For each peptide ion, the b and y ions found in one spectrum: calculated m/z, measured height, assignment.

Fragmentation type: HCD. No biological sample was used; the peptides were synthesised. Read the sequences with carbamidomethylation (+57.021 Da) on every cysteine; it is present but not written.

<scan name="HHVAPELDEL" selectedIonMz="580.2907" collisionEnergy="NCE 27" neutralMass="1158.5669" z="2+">
<x>132.102 261.145 271.645 275.125 336.167 374.194 376.171 392.709 445.231 450.222 489.255 514.743 542.283 671.326 715.351 784.410 899.437 1028.480</x>
<rel>26 14 2 21 31 22 9 14 85 100 5 40 3 68 23 64 94 57</rel>
<annotation>"y1" "y2" "b5(2+)" "b2" "b6(2+)" "b3" "y3" "b7(2+)" "b4" "b8(2+)" "y4" "b9(2+)" "b5" "b6" "y6" "b7" "b8" "b9"</annotation>
</scan>

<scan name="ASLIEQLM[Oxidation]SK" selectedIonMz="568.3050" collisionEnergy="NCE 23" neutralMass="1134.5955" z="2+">
<x>147.113 159.076 234.145 272.160 381.180 385.245 432.728 489.270 494.264 514.287 532.786 622.323 642.346 751.365 755.430 864.450 902.465 977.534 989.497 1064.566</x>
<rel>2 6 9 30 14 23 10 44 14 7 10 24 4 100 5 54 5 11 2 1</rel>
<annotation>"y1" "b2" "y2" "b3" "y3" "b4" "y7(2+)" "y8(2+)" "y4" "b5" "y9(2+)" "y5" "b6" "y6" "b7" "y7" "b8" "y8" "b9" "y9"</annotation>
</scan>

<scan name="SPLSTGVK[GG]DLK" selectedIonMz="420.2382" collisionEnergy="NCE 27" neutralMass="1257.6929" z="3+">
<x>147.113 185.092 260.197 298.176 309.184 358.719 375.224 385.208 387.229 437.753 481.269 500.259 537.811 543.277 586.338 617.362 642.346 716.430 773.452 874.499 961.531 1074.615</x>
<rel>44 41 100 23 13 7 33 12 5 11 8 12 11 26 13 86 12 19 31 16 28 4</rel>
<annotation>"y1" "b2" "y2" "b3" "y4(2+)" "y5(2+)" "y3" "b4" "y6(2+)" "y7(2+)" "y8(2+)" "b9(2+)" "y9(2+)" "b6" "y10(2+)" "y4" "b7" "y5" "y6" "y7" "y8" "y9"</annotation>
</scan>

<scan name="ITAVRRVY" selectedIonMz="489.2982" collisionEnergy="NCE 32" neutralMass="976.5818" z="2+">
<x>182.081 215.139 281.150 346.714 349.227 382.232 398.761 432.756 437.251 541.346 763.457 864.505</x>
<rel>63 71 11 11 100 26 42 63 24 8 21 16</rel>
<annotation>"y1" "b2" "y2" "y5(2+)" "b6(2+)" "y6(2+)" "b7(2+)" "y7(2+)" "y3" "b5" "y6" "y7"</annotation>
</scan>

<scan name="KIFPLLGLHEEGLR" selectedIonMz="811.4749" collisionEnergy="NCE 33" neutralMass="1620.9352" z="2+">
<x>175.119 242.186 288.203 345.224 389.255 455.741 474.267 512.283 568.825 603.310 617.351 690.885 712.476 740.369 853.453 910.474 1023.558 1136.642 1233.695 1380.763 1493.848</x>
<rel>34 7 4 18 28 5 14 16 12 11 70 67 4 32 12 73 36 20 100 18 3</rel>
<annotation>"y1" "b2" "y2" "y3" "b3" "y8(2+)" "y4" "y9(2+)" "y10(2+)" "y5" "y11(2+)" "y12(2+)" "b6" "y6" "y7" "y8" "y9" "y10" "y11" "y12" "y13"</annotation>
</scan>

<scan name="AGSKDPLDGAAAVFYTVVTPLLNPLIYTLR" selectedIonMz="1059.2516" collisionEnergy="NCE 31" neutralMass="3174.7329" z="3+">
<x>175.119 288.203 344.193 389.251 421.206 438.271 456.725 459.220 492.243 527.762 552.314 556.273 577.296 650.830 656.903 665.398 669.357 707.427 732.362 778.482 782.886 784.384 841.405 875.535 912.442 932.478 983.479 989.578 1054.516 1102.662 1153.585 1215.746 1300.653 1312.799 1413.846 1463.717 1512.915 1564.764 1611.983 1713.031</x>
<rel>5 2 3 3 2 7 11 12 26 27 10 1 16 7 8 4 4 2 2 2 2 8 5 25 11 2 10 24 17 9 23 5 6 100 41 2 31 1 4 4</rel>
<annotation>"y1" "y2" "b4" "y3" "b9(2+)" "y7(2+)" "b10(2+)" "b5" "b11(2+)" "b12(2+)" "y4" "b6" "b13(2+)" "b14(2+)" "y11(2+)" "y5" "b7" "y12(2+)" "b15(2+)" "y6" "b16(2+)" "b8" "b9" "y7" "b10" "b19(2+)" "b11" "y8" "b12" "y9" "b13" "y10" "b14" "y11" "y12" "b15" "y13" "b16" "y14" "y15"</annotation>
</scan>

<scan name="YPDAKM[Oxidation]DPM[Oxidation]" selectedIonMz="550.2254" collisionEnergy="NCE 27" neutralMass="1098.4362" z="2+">
<x>166.053 261.123 263.106 376.150 378.133 420.167 447.187 467.702 468.694 525.168 575.282 653.263 724.300 837.345 839.327 936.380</x>
<rel>7 9 70 5 2 2 3 3 100 2 3 5 7 34 21 8</rel>
<annotation>"y1" "b2" "y2" "b3" "y3" "y7(2+)" "b4" "b8(2+)" "y8(2+)" "y4" "b5" "y5" "y6" "b7" "y7" "y8"</annotation>
</scan>

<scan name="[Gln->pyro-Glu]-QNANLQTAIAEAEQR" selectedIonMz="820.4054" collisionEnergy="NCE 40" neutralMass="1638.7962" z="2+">
<x>175.119 226.082 297.119 303.178 411.162 432.220 503.257 524.246 632.300 703.337 753.353 816.421 887.458 988.506 1116.564 1229.648</x>
<rel>64 43 62 76 90 9 56 100 21 82 4 40 45 69 28 7</rel>
<annotation>"y1" "b2" "b3" "y2" "b4" "y3" "y4" "b5" "y5" "y6" "b7" "y7" "y8" "y9" "y10" "y11"</annotation>
</scan>